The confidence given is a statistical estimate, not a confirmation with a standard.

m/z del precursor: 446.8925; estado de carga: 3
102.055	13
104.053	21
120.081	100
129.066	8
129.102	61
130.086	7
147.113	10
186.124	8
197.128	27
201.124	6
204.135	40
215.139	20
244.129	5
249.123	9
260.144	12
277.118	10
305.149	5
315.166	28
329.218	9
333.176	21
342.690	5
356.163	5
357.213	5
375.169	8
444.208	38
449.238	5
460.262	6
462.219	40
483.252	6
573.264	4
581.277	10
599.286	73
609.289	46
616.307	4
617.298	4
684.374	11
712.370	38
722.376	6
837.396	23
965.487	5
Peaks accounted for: 147.113 (y_1 +K), 204.135 (y_2 +G), 333.176 (y_3 +E), 462.219 (y_4 +E), 609.289 (y_5 +F), 305.149 (y_5^2), 722.376 (y_6 +I), 837.396 (y_7 +D), 965.487 (y_8 +K), 483.252 (y_8^2), 617.298 (b_5), 129.102 (y_1-H2O), 130.086 (y_1-NH3), 186.124 (y_2-H2O), 315.166 (y_3-H2O), 444.208 (y_4-H2O), 356.163 (b_3-H2O), 599.286 (b_5-H2O), 712.370 (b_6-H2O), 102.055 (a_1), 215.139 (a_2), 244.129 (int KD), 249.123 (int FE-CO), 260.144 (int MK), 277.118 (int FE), 357.213 (int KDI), 375.169 (int MKD), 104.053 (imm. M), 120.081 (imm. F)
Interpretation: EIMKDIFEEGK, probability 0.99
Elemental formula: C59H95N13O20S; Calculated mass: 1337.6537 Da; Bond coverage: 8 of 10; Protein's organism: Sordaria macrospora; Observed mass: 1337.656 Da; Order not fixed by the main ion series: E1-M3

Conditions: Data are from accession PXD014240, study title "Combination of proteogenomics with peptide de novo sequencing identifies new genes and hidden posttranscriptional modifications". Origin (species): Sordaria macrospora. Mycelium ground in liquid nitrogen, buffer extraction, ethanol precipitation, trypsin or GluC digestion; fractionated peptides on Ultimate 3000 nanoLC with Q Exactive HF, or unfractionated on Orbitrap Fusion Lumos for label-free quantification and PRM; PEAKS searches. Protein digestion was performed with trypsin.